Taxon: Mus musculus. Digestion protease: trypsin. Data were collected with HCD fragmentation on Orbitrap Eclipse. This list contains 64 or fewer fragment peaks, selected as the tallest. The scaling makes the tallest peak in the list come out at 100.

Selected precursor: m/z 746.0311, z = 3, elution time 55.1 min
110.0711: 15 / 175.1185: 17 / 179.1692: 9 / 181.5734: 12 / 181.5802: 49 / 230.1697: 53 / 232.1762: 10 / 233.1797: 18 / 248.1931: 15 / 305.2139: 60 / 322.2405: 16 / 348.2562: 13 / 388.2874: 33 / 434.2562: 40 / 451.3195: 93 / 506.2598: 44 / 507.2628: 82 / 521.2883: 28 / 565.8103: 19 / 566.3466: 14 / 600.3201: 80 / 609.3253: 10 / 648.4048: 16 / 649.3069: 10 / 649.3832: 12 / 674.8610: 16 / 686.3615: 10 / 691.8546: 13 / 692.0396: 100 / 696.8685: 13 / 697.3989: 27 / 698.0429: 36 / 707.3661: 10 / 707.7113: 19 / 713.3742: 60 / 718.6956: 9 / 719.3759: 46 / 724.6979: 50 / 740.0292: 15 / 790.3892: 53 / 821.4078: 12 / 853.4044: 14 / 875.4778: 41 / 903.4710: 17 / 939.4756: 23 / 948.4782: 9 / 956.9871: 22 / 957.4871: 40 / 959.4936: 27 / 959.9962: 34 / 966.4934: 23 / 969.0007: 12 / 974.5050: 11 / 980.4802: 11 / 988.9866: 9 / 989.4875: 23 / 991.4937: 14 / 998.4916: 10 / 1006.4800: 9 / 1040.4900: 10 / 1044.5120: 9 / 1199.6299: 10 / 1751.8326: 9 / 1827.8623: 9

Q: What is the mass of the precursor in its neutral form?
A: 2235.071 Da, calculated as (m/z − 1.00728) × 3.

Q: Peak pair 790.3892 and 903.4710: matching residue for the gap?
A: The match is leucine or isoleucine (L/I): gap 113.0818, residue mass 113.0841.

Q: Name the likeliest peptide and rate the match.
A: [+304.2071]-ESPGDLARS[+79.9663]PEM[+15.9949]DK[+304.2071]
Estimated confidence: very high, 99%

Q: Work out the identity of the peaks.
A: 305.2139 is whole tag, 434.2562 is b1, 451.3195 is y1, 521.2883 is b2, 565.8103 is b8 2+, 566.3466 is y2, 649.3069 is b9 2+, 649.3832 is y3-CH4SO, 674.8610 is y9-H3PO4 2+, 713.3742 is y3, 724.6979 is parent-CH4SO 3+, 740.0292 is parent-H2O 3+, 790.3892 is b5, 875.4778 is a6, 903.4710 is b6, 939.4756 is y5, 974.5050 is b7, 1199.6299 is b9-H3PO4

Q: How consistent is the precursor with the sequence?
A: The calculated m/z comes out at 746.0319, for an error of -1.1 ppm.

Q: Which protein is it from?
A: Zinc finger ZZ-type and EF-hand domain-containing protein 1 (Zzef1, Q5SSH7), residues 232 to 245.